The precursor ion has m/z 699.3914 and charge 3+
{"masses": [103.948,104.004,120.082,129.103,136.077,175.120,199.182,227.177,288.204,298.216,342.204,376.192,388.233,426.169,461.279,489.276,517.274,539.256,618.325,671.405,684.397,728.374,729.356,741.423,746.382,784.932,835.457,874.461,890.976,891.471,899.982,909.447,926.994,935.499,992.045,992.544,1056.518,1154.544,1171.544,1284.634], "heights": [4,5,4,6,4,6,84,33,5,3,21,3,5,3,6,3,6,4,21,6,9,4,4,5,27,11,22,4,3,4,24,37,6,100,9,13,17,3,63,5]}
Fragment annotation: 175.120 is y1 | 288.204 is y2 | 684.397 is y11(2+) | 741.423 is y12(2+) | 784.932 is y13(2+) | 835.457 is y14(2+) | 899.982 is y15(2+) | 935.499 is y16(2+) | 992.045 is y17(2+) | 227.177 is b2 | 298.216 is b3 | 890.976 is y15-H2O(2+) | 891.471 is y15-NH3(2+) | 926.994 is y16-NH3(2+) | 199.182 is a2 | 992.544 is y17(2+)+i
Peptide call: IIAETSNPNLRQTLQEIR (0.99)
Precursor mass error: +6.6 ppm
Bonds covered: 9 of 17
Source protein: Coat F domain (DEACI_2870, A0A8S0XYI2)
Protein positions: 24-41
Precursor neutral mass: 2095.152 Da
Order not shown by the fragments: P8-E16
Further peaks fit a co-eluting peptide: IIDFYQTEAAAR/2 at m/z 699.36, with 342.204 is b3 | 388.233 is y4 | 489.276 is b4 | 517.274 is y5 | 618.325 is y6 | 746.382 is y7 | 909.447 is y8 | 1056.518 is y9 | 1171.544 is y10 | 1284.634 is y11

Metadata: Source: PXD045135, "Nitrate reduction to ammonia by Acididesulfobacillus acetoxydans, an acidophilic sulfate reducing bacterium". Biological source: Acididesulfobacillus acetoxydans. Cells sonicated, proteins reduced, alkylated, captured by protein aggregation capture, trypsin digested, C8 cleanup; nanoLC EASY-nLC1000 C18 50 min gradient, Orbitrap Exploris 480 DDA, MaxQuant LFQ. Recorded for this sample: strain: DSM 29876; material: cells; medium: anoxic basal medium with glycerol and yeast extract; time: mid-exponential phase; treatment: sulfate as electron acceptor (20 mM sulfate). The enzyme used for digestion was trypsin. Instrument used: Orbitrap Exploris 480. Fragmentation used: HCD.